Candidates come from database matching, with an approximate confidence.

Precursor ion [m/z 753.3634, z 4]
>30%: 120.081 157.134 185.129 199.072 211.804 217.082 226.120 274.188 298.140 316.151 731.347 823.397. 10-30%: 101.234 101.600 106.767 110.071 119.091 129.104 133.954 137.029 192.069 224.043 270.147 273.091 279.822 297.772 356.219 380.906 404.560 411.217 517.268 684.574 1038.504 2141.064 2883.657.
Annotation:
* 110.071 = imm H
* 199.072 = b2-H2O
* 217.082 = b2
* 274.188 = y2
* 298.140 = b3-H2O
* 316.151 = b3
* 411.217 = b4-H2O
* 517.268 = y4
* 823.397 = y14-NH3(2+)
Best candidate: ESVLDPQGSAVQHALHSMTYNEVQDVR [0.60]
Measured neutral mass: 3009.424 Da

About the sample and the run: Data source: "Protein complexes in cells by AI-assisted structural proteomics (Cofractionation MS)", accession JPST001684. Organism of origin: Bacillus subtilis subsp. subtilis str. 168. Peptides were produced with trypsin as the protease. Measured on Q Exactive.